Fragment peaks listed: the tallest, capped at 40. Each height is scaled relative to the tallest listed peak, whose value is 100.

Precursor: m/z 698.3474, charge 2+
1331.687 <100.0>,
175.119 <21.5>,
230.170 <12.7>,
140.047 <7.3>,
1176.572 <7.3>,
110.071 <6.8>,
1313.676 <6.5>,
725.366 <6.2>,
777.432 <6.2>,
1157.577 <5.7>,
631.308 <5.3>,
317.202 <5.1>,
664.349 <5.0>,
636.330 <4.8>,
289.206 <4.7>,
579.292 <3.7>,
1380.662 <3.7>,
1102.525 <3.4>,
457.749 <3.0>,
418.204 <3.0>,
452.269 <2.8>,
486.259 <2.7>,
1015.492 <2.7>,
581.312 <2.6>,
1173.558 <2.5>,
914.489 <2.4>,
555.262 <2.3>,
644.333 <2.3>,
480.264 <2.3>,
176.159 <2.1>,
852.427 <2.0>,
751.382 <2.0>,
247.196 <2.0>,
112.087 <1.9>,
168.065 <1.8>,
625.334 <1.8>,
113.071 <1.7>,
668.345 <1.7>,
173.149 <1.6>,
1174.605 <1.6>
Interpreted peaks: 175.119 = y1 +R, 418.204 = y4 +GAD, 555.262 = y5 +H, 668.345 = y6 +L, 317.202 = b1 +[+229.1629]-S, 480.264 = b2 +Y, 581.312 = b3 +T, 751.382 = y7-CH4SO, 852.427 = y8-CH4SO, 1015.492 = y9-CH4SO, 664.349 = b4-CH4SO, 777.432 = b5-CH4SO, 914.489 = b6-CH4SO, 1157.577 = b9-CH4SO, 289.206 = a1, 452.269 = a2, 110.071 = imm. H, 112.087 = imm. R-NH3, 230.170 = cleaved tag
Suggested sequence: [+229.1629]-SYTM[+15.9949]LHGADR [high, 99%]
PTMs: a TMT 6/10/11-plex tag on the N-terminus and oxidation on M4
Molecular formula: C56[13C]4H95N16[15N]O19S
Calculated monoisotopic mass: 1394.6815 Da
Bonds covered: 7 of 9
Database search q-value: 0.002

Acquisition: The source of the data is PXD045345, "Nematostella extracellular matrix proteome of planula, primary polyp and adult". The biological source of the sample is Nematostella vectensis. Recorded for this sample: material: decellularized mesoglea (extracellular matrix). The protein sample was treated with trypsin for digestion. The mass spectrometer used for acquisition was Q Exactive.